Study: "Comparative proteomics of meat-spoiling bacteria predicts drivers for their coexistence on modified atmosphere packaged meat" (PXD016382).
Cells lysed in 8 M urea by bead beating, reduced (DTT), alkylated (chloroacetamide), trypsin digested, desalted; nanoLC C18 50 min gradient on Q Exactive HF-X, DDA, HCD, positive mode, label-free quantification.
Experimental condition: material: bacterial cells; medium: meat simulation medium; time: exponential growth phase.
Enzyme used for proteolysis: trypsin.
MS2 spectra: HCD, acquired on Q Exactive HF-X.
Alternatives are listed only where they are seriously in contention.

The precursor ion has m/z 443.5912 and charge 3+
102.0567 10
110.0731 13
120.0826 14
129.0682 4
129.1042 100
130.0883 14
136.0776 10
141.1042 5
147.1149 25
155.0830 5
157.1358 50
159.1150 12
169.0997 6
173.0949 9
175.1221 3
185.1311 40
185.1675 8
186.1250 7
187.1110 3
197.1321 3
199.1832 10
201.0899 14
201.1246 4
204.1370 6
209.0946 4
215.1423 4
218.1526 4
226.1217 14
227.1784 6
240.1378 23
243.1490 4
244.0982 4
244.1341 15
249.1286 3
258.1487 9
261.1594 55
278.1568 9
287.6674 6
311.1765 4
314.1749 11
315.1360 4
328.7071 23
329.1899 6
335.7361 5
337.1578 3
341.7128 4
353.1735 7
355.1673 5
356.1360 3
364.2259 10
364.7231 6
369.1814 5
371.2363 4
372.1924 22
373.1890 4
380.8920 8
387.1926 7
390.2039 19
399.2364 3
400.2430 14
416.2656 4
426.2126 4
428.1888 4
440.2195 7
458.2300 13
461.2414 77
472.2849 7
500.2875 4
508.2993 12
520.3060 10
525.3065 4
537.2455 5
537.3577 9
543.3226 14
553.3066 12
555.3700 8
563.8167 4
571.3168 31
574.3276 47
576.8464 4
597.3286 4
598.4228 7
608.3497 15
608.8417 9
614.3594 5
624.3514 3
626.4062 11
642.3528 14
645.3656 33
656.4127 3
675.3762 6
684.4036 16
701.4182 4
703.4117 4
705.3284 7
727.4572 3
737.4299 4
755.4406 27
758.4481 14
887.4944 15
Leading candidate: LAEKEIALAENK - 99%
Mods: none
Calculated monoisotopic mass: 1327.7347 Da
Error: +12.8 ppm
Bonds covered: 10 of 11
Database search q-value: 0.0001
Source protein: Lipopolysaccharide assembly protein LapA domain-containing protein (MX635_06045, A0AAW8RBQ4)
Protein positions: 100-111
Species: Carnobacterium divergens
Neutral mass: 1327.752 Da
Order not shown by the fragments: L1-A2
Assigned peaks:
102.0567 immonium E
129.1042 y_1-H2O
130.0883 y_1-NH3
147.1149 y_1
157.1358 a_2
173.0949 int AE-CO
185.1311 b_2
201.0899 int AE
240.1378 int EK-H2O
243.1490 y_2-H2O
244.0982 int EN
244.1341 y_2-NH3
258.1487 int EK
261.1594 y_2
287.6674 y_5 2+
314.1749 b_3
315.1360 int AEN
369.1814 int EKE-H2O
371.2363 int KEI
372.1924 y_3-H2O
387.1926 int EKE
390.2039 y_3
458.2300 int AEKE
461.2414 y_4
508.2993 y_9 2+
543.3226 a_5
553.3066 b_5-H2O
563.8167 y_10-H2O 2+
571.3168 b_5
574.3276 y_5
645.3656 y_6
684.4036 b_6
737.4299 b_7-H2O
755.4406 b_7
758.4481 y_7
887.4944 y_8